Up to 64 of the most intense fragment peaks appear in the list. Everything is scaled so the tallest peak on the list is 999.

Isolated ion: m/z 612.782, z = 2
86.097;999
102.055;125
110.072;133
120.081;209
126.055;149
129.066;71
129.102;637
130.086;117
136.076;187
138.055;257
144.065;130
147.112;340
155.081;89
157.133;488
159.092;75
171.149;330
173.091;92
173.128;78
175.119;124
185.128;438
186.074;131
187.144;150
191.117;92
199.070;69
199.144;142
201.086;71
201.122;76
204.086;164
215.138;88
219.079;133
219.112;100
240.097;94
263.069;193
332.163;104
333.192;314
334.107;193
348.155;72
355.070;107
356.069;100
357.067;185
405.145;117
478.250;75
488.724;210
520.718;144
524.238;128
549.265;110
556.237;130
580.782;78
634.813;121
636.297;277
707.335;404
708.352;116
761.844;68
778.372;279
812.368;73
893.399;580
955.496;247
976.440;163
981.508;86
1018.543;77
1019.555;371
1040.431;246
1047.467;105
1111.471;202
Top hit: IAM[Oxidation]DAASSEWK
Est. probability: 0.50
Could also be: LAM[Oxidation]DAASSEWK (0.50)
Leucine and isoleucine cannot be told apart here.
Assignments (best match): 86.097 = immonium L/I, 102.055 = immonium E, 129.102 = y1-H2O, 130.086 = y1-NH3, 147.112 = y1, 157.133 = a2, 159.092 = immonium W, 185.128 = b2, 219.079 = int AM[Oxidation], 263.069 = int M[Oxidation]D, 332.163 = b3, 333.192 = y2, 334.107 = int AM[Oxidation]D, 405.145 = int AM[Oxidation]DA, 488.724 = y9-CH4SO^2+, 520.718 = y9^2+, 524.238 = y10-CH4SO^2+, 549.265 = y4, 556.237 = y10^2+, 580.782 = precursor-CH4SO^2+, 636.297 = y5, 707.335 = y6, 778.372 = y7, 893.399 = y8, 976.440 = y9-CH4SO, 1040.431 = y9, 1047.467 = y10-CH4SO, 1111.471 = y10

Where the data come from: The enzyme used for digestion was trypsin.